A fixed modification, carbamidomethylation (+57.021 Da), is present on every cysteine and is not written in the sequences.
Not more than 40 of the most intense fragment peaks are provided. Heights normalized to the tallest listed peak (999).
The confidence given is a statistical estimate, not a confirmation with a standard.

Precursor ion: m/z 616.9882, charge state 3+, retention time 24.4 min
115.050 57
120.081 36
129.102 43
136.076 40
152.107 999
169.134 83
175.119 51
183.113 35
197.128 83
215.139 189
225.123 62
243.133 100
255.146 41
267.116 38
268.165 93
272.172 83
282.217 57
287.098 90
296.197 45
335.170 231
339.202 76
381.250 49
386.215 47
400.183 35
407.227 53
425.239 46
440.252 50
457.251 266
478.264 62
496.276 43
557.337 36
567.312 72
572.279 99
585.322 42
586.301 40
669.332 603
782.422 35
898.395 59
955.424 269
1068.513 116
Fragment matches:
y1 +R: 175.12
y2 +P: 272.17
y3 +N: 386.22
y4 +A: 457.25
y5 +D: 572.28
y6 +P: 669.33
y6^2: 335.17
y9 +GGD: 898.40
y10 +G: 955.42
y11 +L: 1068.51
b2 +EL: 243.13
b6: 585.32
y2-NH3: 255.15
b2-H2O: 225.12
b4-H2O: 425.24
b5-H2O: 496.28
b6-H2O: 567.31
a2: 215.14
int(GG): 115.05
int(AK[Crotonyl]): 268.17
int(GGGD): 287.10
int(AAK[Crotonyl]): 339.20
int(AK[Crotonyl]L): 381.25
int(TAAK[Crotonyl]): 440.25
Best candidate: ELVTAAK[Crotonyl]LGGGDPDANPR - 99%
Modified residues: crotonylation on K7
Chemical formula: C79H129N23O28
Monoisotopic mass: 1847.9377 Da
Share of listed intensity explained: 62%
Bond coverage: 11 of 17
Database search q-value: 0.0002
From protein: Probable transcriptional regulatory protein YebC (yebC, P67176)
Position in protein: 31-48
Species: Escherichia coli
Measured neutral mass: 1847.943 Da

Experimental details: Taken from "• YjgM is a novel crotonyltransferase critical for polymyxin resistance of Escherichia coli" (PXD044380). Material from Escherichia coli was analysed. Experimental condition: material: whole-cell protein; genotype: wild type; extract: crotonyl-lysine peptide enrichment. Peptides were generated by digestion with trypsin. MS/MS on Q Exactive, fragmentation by HCD.